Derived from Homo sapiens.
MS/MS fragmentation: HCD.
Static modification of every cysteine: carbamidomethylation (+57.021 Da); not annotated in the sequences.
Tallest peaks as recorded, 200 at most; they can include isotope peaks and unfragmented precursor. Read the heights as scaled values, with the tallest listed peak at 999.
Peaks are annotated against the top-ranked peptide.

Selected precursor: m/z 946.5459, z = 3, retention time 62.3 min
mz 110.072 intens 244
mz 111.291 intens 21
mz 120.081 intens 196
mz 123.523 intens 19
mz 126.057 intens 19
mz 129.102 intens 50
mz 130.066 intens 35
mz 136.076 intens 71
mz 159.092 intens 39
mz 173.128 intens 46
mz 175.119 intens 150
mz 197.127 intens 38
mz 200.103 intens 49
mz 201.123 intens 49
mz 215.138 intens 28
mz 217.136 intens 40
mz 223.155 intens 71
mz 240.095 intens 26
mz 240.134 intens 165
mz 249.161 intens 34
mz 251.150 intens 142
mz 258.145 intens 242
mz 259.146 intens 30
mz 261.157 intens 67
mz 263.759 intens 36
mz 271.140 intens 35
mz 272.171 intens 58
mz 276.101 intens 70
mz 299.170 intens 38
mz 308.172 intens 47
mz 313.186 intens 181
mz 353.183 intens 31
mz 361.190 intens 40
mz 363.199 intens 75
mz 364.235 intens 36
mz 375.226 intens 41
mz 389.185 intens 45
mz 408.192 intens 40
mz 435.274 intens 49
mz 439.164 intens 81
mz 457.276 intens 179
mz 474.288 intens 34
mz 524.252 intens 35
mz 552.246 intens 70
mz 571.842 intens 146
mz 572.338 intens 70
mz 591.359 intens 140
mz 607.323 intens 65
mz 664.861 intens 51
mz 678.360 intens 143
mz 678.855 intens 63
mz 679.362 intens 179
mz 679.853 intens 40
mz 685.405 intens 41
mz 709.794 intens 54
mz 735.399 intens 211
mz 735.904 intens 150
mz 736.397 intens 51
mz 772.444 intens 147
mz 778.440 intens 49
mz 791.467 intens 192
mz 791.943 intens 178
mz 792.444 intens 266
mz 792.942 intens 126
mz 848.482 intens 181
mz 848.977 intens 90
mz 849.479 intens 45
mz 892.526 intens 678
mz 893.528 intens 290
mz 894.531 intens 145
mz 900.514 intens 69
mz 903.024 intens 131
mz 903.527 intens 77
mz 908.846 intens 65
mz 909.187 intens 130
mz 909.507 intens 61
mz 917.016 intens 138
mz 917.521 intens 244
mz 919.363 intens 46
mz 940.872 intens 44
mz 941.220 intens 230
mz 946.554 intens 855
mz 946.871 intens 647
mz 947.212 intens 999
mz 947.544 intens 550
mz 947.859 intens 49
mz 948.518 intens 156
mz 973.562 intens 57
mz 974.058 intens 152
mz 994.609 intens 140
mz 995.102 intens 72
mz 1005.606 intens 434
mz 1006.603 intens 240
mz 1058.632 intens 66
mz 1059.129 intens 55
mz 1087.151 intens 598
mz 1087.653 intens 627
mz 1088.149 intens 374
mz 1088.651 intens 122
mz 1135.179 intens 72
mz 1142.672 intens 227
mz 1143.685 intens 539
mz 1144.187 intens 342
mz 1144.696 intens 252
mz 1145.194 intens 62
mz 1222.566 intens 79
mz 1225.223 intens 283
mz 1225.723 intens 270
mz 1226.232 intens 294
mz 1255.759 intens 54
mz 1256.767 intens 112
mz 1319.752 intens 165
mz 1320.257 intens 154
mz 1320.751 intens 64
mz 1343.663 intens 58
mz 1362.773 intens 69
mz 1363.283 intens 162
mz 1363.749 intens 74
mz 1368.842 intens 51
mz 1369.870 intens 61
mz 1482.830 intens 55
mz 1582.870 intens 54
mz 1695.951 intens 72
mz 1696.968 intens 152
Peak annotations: 110.07 imm(H); 120.08 imm(F); 136.08 imm(Y); 173.13 a2; 175.12 y1; 197.13 int. LT-H2O; 201.12 b2; 215.14 int. LT; 223.16 int. HI-CO; 240.13 b3-H2O; 251.15 int. HI; 258.15 b3; 259.15 b3 13C; 276.10 int. SGM; 361.19 a4; 364.24 int. HIL; 389.19 b4; 408.19 int. MYL; 435.27 y3; 439.16 int. SGMY; 524.25 a5; 552.25 b5; 571.84 y10^2; 572.34 y10^2 13C; 591.36 y5; 735.40 b13^2; 735.90 b13^2 13C; 791.47 y7; 791.94 b14^2; 792.44 b14^2 13C; 792.94 b14^2 13C2; 848.48 b15^2; 848.98 b15^2 13C; 849.48 b15^2 13C2; 892.53 y8; 893.53 y8 13C; 894.53 y8 13C2; 908.85 y24^3; 909.19 y24^3 13C; 917.02 b16^2; 917.52 b16^2 13C; 940.87 prec-NH3^3; 973.56 b17^2; 1005.61 y9; 1006.60 y9 13C; 1058.63 y18^2; 1059.13 y18^2 13C; 1087.15 y19^2; 1087.65 y19^2 13C; 1088.15 y19^2 13C2; 1088.65 y19^2 13C3; 1135.18 y20-NH3^2; 1142.67 y10; 1143.69 y20^2; 1144.19 y20^2 13C; 1144.70 y20^2 13C2; 1145.19 y20^2 13C3; 1225.22 y21^2; 1225.72 y21^2 13C; 1226.23 y21^2 13C2; 1255.76 y11; 1362.77 y24^2; 1363.28 y24^2 13C; 1368.84 y12; 1582.87 b14; 1695.95 b15
Best candidate: ISGMYLGEIVRHILLHLTSLGVLFR (confidence 99%)
Modified residues: none
Formula: C132H217N35O32S
Monoisotopic mass: 2836.6150 Da
Mass error: +0.3 ppm
Intensity explained: 60%
Species: Homo sapiens
Neutral mass: 2836.616 Da
Order taken from the database: E8-I13, S19-L20, G21-V22, L23-F24